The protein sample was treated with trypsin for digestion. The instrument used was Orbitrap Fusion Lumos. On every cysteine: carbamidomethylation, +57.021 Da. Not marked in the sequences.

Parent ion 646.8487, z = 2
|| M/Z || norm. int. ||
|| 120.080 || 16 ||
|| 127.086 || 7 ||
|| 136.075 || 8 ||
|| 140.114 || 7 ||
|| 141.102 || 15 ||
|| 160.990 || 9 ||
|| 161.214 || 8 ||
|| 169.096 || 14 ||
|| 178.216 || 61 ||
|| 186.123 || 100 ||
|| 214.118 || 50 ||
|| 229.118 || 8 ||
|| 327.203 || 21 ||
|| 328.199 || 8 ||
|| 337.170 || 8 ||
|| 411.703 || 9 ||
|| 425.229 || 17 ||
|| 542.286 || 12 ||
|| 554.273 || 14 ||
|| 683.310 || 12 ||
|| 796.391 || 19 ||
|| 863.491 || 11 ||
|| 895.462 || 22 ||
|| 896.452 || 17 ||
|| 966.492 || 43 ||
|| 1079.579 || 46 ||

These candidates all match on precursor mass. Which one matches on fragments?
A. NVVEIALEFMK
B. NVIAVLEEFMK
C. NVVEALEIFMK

B

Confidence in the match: 99%
Assigned peaks:
ion	m/z
y3+	425.229
y4+	554.273
y5+	683.310
y6+	796.391
y7+	895.462
y8+	966.492
y9+	1079.579
b2+	214.118
b3+	327.203
a2+	186.123
Imm-F	120.080